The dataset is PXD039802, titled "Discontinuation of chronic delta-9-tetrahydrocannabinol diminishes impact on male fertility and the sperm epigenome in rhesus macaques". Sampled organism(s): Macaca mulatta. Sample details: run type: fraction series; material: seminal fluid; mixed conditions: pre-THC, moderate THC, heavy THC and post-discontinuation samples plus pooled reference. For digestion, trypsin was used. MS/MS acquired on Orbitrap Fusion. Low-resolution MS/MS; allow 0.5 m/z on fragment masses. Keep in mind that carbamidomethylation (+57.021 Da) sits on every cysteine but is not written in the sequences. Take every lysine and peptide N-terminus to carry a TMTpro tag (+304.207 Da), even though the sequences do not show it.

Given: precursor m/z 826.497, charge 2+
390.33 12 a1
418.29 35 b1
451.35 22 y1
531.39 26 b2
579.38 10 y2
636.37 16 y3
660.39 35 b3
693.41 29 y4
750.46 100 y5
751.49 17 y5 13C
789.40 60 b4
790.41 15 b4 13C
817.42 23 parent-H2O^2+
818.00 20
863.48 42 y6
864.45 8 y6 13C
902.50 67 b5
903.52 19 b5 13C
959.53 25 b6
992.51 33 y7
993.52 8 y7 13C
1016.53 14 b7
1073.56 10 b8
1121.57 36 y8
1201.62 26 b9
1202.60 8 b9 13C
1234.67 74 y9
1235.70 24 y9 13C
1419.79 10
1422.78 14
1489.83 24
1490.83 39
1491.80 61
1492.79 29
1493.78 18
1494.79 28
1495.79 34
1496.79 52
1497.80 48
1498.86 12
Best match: ILEEIGGGQK
Assignment confidence: 99%
PTMs: only the fixed ones; Calculated monoisotopic mass: 1650.9802 Da; Intensity explained: 67%; Cleavages seen: 9 of 9; Stretches of unproven order: none